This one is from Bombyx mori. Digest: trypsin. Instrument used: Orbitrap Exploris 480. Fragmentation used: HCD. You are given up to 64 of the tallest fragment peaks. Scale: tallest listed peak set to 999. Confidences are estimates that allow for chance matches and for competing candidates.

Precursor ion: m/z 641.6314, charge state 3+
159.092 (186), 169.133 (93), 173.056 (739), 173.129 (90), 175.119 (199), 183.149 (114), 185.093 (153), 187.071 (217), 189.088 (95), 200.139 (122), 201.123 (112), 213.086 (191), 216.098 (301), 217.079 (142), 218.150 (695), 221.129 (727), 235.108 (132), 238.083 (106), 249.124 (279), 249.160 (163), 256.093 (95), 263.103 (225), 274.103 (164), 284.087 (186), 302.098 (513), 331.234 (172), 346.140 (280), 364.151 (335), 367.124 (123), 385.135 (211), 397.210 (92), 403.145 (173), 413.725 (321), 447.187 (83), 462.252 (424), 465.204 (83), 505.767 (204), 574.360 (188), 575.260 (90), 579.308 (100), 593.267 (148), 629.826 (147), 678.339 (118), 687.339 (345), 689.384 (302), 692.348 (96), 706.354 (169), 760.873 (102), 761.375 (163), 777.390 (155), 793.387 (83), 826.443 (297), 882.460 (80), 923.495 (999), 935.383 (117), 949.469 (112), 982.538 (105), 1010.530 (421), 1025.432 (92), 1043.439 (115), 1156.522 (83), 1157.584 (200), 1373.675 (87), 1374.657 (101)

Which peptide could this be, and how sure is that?
#1 DGETFDTFSPHDGSVIAK, 99%

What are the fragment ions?
173.056 is b2, 185.093 is internal-SP, 187.071 is internal-GE, 200.139 is y2-H2O, 201.123 is y2-NH3, 218.150 is y2, 221.129 is internal-TF-CO, 235.108 is internal-FS, 249.124 is internal-TF, 263.103 is internal-FD, 274.103 is a3, 284.087 is b3-H2O, 302.098 is b3, 331.234 is y3, 346.140 is internal-TFD-H2O, 364.151 is internal-TFD, 385.135 is b4-H2O, 403.145 is b4, 413.725 is y8++, 462.252 is y9++, 505.767 is y10++, 574.360 is y6, 593.267 is internal-PHDGSV, 629.826 is y12++, 678.339 is y13-H2O++, 687.339 is y13++, 689.384 is y7, 760.873 is y14++, 761.375 is y14++ isotope, 826.443 is y8, 923.495 is y9, 1010.530 is y10, 1373.675 is y13

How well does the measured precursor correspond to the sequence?
The theoretical value, m/z 641.6304, yields a relative error of +1.6 ppm.

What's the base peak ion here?
What appears at m/z 923.495 is y9, namely the last 9 residues (PHDGSVIAK), charge 1+.

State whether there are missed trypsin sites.
No missed cleavages.

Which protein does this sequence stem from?
Aldehyde dehydrogenase domain-containing protein (101740694, A0A8R2APB6), residues 21 to 38.